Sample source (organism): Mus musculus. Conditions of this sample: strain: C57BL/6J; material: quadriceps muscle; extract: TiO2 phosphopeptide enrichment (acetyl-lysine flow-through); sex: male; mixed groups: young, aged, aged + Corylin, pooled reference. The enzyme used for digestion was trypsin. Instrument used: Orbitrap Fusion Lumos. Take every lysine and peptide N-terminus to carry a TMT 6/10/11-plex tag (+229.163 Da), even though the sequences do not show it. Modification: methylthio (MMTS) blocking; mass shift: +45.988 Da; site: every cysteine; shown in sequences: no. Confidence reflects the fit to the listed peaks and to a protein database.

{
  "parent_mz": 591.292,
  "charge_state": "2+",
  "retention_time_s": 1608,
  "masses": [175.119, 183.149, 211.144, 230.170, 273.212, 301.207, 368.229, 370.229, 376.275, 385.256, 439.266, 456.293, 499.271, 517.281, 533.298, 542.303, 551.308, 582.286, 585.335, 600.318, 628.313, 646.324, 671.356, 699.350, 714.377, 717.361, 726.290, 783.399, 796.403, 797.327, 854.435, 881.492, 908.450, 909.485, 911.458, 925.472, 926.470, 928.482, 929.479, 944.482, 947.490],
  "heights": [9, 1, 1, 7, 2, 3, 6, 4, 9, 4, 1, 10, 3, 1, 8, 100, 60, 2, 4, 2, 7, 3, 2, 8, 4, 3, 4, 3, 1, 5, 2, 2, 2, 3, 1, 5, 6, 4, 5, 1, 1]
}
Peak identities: 542.303 [prec-H3PO4++]; 456.293 [y4]; 175.119 [y1]; 699.350 [b5-H3PO4]; 230.170 [cleaved tag]; 628.313 [b4-H3PO4]; 368.229 [y3-NH3]; 797.327 [b5]; 370.229 [b2-H3PO4]; 726.290 [b4]; 385.256 [y3]; 714.377 [y6]; 585.335 [y5]; 499.271 [b3-H3PO4]; 783.399 [y7-H3PO4]; 301.207 [b1]; 909.485 [b7-H3PO4]; 273.212 [a1]; 582.286 [prec-H2O++]; 183.149 [int. PL-CO]; 211.144 [int. PL]; 439.266 [y4-NH3]; 796.403 [b6-H3PO4]
Candidate peptides:
  AS(ph)EEAPLR, 99%
Modified residues: phosphorylation on S2 | Calculated mass: 1180.5692 Da | Matched intensity: 62% | Bonds covered: 6 of 7 | Protein match: Sarcalumenin (Srl, Q7TQ48) | Organism: Mus musculus | Stretches of unproven order: P6-L7